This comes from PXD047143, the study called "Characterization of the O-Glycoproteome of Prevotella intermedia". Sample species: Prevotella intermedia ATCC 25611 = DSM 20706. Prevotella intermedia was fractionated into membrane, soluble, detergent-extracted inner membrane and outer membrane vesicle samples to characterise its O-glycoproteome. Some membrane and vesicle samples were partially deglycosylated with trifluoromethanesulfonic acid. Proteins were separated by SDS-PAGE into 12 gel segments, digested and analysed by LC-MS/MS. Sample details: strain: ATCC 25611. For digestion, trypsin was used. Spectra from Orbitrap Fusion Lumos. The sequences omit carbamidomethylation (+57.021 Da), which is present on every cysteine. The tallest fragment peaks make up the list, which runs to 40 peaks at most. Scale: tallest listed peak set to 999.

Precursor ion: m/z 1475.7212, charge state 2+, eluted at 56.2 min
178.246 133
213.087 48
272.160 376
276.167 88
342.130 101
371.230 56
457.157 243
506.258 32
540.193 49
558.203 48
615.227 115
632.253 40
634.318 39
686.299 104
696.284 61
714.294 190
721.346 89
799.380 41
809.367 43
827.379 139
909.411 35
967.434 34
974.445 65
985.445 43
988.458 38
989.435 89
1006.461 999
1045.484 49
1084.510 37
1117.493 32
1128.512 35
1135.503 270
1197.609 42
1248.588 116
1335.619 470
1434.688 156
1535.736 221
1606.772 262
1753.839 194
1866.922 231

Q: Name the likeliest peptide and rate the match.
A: TGLVPDEDTGVLFATVSLEPGMSQTETR
Match confidence: almost certain
Competing matches: none

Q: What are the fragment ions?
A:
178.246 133 unassigned
213.087 48 PD internal
272.160 376 b3
276.167 88 y2
342.130 101 PDE internal
371.230 56 b4
457.157 243 PDED internal
506.258 32 y4
540.193 49 unassigned
558.203 48 PDEDT internal
615.227 115 PDEDTG internal
632.253 40 unassigned
634.318 39 y5
686.299 104 unassigned
696.284 61 unassigned
714.294 190 unassigned
721.346 89 y6
799.380 41 a8
809.367 43 b8-H2O
827.379 139 b8
909.411 35 y8
967.434 34 b10-H2O
974.445 65 unassigned
985.445 43 b10
988.458 38 y9-H2O
989.435 89 y9-NH3
1006.461 999 y9
1045.484 49 unassigned
1084.510 37 b11
1117.493 32 y10-H2O
1128.512 35 unassigned
1135.503 270 y10
1197.609 42 b12
1248.588 116 y11
1335.619 470 y12
1434.688 156 y13
1535.736 221 y14
1606.772 262 y15
1753.839 194 y16
1866.922 231 y17

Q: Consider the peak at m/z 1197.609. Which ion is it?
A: The identity of the m/z 1197.609 peak is b12: the first 12 residues (TGLVPDEDTGVL), charge 1+.

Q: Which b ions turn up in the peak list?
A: b3, b4, b8, b10, b11 and b12.

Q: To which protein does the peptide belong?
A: Hydrophobe/amphiphile efflux-1 family RND transporter (CTM46_04675, A0A2D3LJT1), residues 562 to 589; the same sequence is also encoded elsewhere (other genes: 13).

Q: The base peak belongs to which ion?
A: That peak, m/z 1006.461, is y9: the last 9 residues (PGMSQTETR), charge 1+.